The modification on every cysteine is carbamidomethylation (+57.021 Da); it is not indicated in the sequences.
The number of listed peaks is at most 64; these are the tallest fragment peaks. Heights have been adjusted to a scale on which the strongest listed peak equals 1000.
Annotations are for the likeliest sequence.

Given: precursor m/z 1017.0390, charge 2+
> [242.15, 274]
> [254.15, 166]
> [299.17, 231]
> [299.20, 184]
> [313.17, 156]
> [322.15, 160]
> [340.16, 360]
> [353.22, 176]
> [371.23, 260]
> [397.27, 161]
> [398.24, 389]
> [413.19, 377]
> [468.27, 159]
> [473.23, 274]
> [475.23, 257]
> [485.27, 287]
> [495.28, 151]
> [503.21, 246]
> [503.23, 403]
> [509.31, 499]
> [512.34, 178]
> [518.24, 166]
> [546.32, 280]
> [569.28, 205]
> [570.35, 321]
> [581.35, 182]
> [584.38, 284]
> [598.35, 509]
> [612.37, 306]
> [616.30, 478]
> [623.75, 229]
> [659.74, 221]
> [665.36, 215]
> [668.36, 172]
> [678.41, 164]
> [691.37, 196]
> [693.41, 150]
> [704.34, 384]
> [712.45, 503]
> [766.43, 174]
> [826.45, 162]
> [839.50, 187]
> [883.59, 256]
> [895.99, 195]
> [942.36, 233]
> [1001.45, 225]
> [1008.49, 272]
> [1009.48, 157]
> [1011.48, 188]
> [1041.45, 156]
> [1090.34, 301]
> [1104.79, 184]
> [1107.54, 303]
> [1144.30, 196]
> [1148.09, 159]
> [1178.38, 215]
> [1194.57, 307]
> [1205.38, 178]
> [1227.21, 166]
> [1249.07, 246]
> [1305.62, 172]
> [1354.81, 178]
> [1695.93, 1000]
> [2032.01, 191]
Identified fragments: 242.15 [int. AVA], 299.17 [int. GAVA], 322.15 [y3-H2O], 340.16 [y3], 398.24 [b5], 485.27 [b6], 503.23 [y4], 598.35 [b7], 616.30 [y5], 839.50 [b9], 1008.49 [y9], 1107.54 [y10], 1194.57 [y11], 1305.62 [y12-NH3]
Match: VGAVASLIQSVASFSIYSPH
Match confidence: probable, 85%
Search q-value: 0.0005
Protein match: Carboxypeptidase Q (Cpq, Q9WVJ3)
Position in protein: 195-214
Taxon: Mus musculus
Neutral mass: 2032.063 Da
Termini: one end was not made by the enzyme

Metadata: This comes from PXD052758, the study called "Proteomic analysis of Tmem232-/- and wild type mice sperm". Taxonomy: Mus musculus. The proteins underwent trypsin digestion. These spectra were measured on timsTOF Pro. Where isotope peaks gave a fragment's charge, it was converted to its singly charged m/z.